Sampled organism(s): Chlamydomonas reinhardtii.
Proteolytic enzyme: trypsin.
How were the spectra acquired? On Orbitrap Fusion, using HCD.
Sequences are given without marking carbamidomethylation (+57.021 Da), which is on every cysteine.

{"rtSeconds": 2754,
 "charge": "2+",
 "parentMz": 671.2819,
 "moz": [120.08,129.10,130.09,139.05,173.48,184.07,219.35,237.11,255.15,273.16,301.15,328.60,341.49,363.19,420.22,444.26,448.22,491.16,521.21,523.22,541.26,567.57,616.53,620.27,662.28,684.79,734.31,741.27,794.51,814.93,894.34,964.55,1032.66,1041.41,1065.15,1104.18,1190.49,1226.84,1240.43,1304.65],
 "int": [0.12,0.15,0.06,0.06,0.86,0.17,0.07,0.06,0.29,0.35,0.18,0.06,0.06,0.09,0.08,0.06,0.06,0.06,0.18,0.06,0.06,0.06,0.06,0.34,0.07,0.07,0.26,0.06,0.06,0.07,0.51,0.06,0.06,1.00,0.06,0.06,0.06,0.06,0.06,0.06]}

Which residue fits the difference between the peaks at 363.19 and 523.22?
Spacing 160.03 -> cysteine (C) with carbamidomethylation, residue mass 160.03.

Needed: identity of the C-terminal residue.
Residue: lysine (K).

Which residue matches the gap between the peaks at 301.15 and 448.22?
Difference 147.07, in line with phenylalanine (F) (residue mass 147.07).

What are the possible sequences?
GSGVFCNPCSEK
Conf.: near certain

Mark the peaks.
120.08 [immonium F] | 129.10 [y1-H2O] | 130.09 [y1-NH3] | 184.07 [b3-H2O] | 273.16 [a4] | 301.15 [b4] | 363.19 [y3] | 420.22 [a5] | 448.22 [b5] | 521.21 [y8++] | 523.22 [y4] | 620.27 [y5] | 662.28 [p-H2O++] | 734.31 [y6] | 894.34 [y7] | 1041.41 [y8]

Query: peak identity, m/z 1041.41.
Peak m/z 1041.41 -> y8: the last 8 residues (FCNPCSEK), charge 1+.

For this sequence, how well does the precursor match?
The calculated m/z is 671.2817, so the error is +0.2 ppm.

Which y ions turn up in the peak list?
y3, y4, y5, y6, y7 and y8.